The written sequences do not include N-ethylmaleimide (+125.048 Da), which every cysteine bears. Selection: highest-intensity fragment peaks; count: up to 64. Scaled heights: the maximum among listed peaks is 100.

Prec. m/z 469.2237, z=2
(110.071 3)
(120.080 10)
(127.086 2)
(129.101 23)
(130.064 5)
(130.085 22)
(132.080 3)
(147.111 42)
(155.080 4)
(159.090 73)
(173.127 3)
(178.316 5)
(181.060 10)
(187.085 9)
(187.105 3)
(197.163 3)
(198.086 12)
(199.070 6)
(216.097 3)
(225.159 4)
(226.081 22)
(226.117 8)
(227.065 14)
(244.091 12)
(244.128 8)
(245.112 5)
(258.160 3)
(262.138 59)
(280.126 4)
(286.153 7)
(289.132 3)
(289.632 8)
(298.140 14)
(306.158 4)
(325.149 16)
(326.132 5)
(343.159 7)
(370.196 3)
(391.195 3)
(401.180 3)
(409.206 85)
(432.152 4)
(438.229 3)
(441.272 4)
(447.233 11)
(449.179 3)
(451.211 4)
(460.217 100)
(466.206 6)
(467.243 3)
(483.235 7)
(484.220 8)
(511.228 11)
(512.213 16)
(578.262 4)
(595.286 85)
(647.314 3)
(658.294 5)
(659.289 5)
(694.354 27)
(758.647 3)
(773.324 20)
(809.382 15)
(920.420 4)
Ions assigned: {"imm(F)": 120.08, "y1-H2O": 129.10, "y1-NH3": 130.09, "y1": 147.11, "imm(W)": 159.09, "a2": 216.10, "b2-H2O": 226.08, "b2-NH3": 227.07, "b2": 244.09, "y2-H2O": 244.13, "y2-NH3": 245.11, "internal VW-CO": 258.16, "y2": 262.14, "internal VW": 286.15, "y4-NH3++": 289.63, "b3-H2O": 325.15, "b3-NH3": 326.13, "b3": 343.16, "y3-H2O": 391.20, "internal DVW": 401.18, "y3": 409.21, "internal WFD": 449.18, "p-H2O++": 460.22, "b4-H2O": 511.23, "b4-NH3": 512.21, "y4-NH3": 578.26, "y4": 595.29, "b5-H2O": 658.29, "y5": 694.35, "b6-H2O": 773.32, "y6": 809.38}
Assignment: QDVWFDK
Match confidence: very high, 99%
Other contenders: none
Modifications: none
Theoretical neutral mass: 936.4341 Da
Precursor error: -1.4 ppm
Matched intensity: 81%
Bond coverage: 6 of 6
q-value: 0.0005
Observed mass: 936.433 Da

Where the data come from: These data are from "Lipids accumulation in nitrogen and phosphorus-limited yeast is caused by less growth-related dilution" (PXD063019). Species listed for the study: Yarrowia lipolytica and Rhodotorula toruloides. Recorded for this sample: strain: IFO0880; material: cells; method: label-free data-dependent acquisition, Orbitrap Fusion Lumos. The digest was prepared with trypsin. The fragmentation method was HCD.